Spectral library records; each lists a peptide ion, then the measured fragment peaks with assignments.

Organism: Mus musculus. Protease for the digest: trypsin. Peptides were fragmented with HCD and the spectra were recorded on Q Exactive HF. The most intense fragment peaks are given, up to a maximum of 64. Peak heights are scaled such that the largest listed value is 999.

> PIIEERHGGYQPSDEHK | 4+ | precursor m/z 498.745
101.071 230 immonium Q
102.055 85 immonium E
110.072 565 immonium H
129.102 387 y1-H2O
130.086 170 y1-NH3
136.076 323 immonium Y
147.113 341 y1
162.059 124
183.149 406 a2
190.053 975
204.135 104
211.144 190 b2
213.092 175
246.181 39
250.121 41
252.110 89 internal HGG
266.159 39 y2-H2O
269.127 35
275.171 44
284.172 130 y2
301.935 34
310.177 45
330.510 32 b9³⁺
332.193 194
356.666 228 y6²⁺
375.532 234
390.541 100
390.875 114
418.219 49
418.555 85
427.551 82 b11³⁺
458.713 103
467.719 309
480.242 45
490.234 33
490.719 45
492.910 51
494.493 33 precursor-NH3⁴⁺
495.260 407 b9²⁺
518.235 38
528.247 41 y4
535.756 32
536.260 38
562.796 223
566.212 40
576.792 181 b10²⁺
585.316 190
585.809 133
615.279 134 y5
623.315 151
625.280 123
640.822 113 b11²⁺
680.338 374 b12-H2O²⁺
688.250 104
694.313 89 y6-H2O
712.328 459 y6
746.318 80
748.402 41
791.375 219
809.380 999
823.358 91 y7-NH3
860.364 164
914.443 34
942.457 42
Posterior probability: 99%

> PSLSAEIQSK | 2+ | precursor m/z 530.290
101.071 151 immonium Q
102.055 116 immonium E
110.072 307
120.081 166
129.066 60
129.103 453 y1-H2O
130.087 299 y1-NH3
136.076 123
147.113 460 y1
157.097 579 a2
167.082 380 b2-H2O
173.129 107 internal SL-CO
185.092 822 b2
185.165 139
197.129 114
201.087 62 internal AE
201.124 90 internal SL
215.139 258
216.136 75 y2-H2O
228.135 56
234.145 308 y2
242.150 57 internal IQ
261.157 66
280.166 277 b3-H2O
288.119 127 internal SAE
298.176 117 b3
344.195 134 y3-H2O
345.176 123 y3-NH3
362.204 252 y3
367.198 75 b4-H2O
373.210 119
385.213 57 b4
401.207 101
475.288 266 y4
488.235 61
512.259 70
520.770 437
521.787 85
526.297 59
585.287 116 b6
589.333 90
604.333 166 y5
605.326 63
610.691 61
628.781 57
634.341 60
645.371 64
654.365 73
658.360 67
667.332 102
668.334 113
675.370 280 y6
729.376 57
744.396 73 y7-H2O
745.383 57
747.413 72
762.400 901 y7
767.451 60
816.458 148
847.454 112
875.486 612 y8
944.506 123 y9-H2O
945.490 62 y9-NH3
962.517 999 y9
Posterior probability: 99%